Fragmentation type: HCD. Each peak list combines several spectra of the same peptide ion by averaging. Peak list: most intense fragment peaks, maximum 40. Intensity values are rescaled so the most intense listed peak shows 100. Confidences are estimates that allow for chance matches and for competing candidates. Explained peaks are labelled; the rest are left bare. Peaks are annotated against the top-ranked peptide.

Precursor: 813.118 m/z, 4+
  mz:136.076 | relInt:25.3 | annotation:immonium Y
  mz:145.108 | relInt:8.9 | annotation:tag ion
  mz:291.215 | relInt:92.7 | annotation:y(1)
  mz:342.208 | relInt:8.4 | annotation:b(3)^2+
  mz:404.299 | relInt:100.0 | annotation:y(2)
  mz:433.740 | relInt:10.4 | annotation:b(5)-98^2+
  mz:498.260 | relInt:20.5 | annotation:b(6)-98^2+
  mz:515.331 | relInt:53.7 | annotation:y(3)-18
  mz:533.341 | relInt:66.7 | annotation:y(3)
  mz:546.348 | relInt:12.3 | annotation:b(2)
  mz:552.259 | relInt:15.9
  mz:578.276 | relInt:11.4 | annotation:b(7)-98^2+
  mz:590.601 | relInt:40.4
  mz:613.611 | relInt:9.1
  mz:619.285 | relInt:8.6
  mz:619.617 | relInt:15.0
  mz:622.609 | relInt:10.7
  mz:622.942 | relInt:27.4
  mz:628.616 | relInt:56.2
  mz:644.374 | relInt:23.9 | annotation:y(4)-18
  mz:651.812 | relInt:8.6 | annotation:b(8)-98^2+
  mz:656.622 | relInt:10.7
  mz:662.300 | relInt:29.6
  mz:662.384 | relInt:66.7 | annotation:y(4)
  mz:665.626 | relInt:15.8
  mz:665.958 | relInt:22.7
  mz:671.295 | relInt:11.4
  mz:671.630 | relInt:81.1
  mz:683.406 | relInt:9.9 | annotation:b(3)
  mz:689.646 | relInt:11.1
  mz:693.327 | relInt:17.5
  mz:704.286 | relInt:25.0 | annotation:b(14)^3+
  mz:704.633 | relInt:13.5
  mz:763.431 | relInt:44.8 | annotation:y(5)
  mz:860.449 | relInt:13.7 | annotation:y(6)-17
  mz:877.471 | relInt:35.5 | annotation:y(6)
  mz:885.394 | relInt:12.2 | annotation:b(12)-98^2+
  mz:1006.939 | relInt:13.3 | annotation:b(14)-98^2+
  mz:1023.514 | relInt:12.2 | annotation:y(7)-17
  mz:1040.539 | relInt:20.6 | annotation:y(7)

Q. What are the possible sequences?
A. (+144.10)-K(+144.10)EHS(+79.97)NEC(+57.02)FTHNDNEVYNTEELK(+144.10) (firm, 99%)

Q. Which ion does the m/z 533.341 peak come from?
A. The ion at m/z 533.341 is y(3), corresponding to the last 3 residues (ELK), charge 1+.

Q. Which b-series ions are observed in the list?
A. b2, b3 and b14.

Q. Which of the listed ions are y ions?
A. y1, y2, y3, y4, y5, y6 and y7.